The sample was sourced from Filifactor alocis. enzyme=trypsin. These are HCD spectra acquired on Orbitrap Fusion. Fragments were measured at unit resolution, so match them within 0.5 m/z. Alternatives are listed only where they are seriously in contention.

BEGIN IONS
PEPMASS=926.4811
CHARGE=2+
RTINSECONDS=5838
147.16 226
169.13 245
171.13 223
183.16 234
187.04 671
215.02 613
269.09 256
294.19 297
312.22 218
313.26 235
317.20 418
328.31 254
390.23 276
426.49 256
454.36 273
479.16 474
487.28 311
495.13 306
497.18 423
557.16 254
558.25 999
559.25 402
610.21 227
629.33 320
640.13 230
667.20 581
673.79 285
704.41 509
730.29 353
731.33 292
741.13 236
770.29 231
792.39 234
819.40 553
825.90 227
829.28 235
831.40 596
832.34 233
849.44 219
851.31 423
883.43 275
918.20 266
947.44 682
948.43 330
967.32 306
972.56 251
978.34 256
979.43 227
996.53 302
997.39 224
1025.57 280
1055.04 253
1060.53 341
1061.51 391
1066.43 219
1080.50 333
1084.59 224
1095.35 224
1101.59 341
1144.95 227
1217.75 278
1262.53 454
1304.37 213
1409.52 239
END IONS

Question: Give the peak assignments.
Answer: y6 704.41; y7 819.40; y8 947.44; y9 1060.53; b2 215.02; b3 328.31; b5 558.25; b7 792.39; y5-H2O 629.33; a2 187.04; b5 iso1 559.25; y8 iso1 948.43

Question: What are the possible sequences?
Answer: TIIDDSFLQDGVIM[Oxidation]LR
Confidence: secure, 99%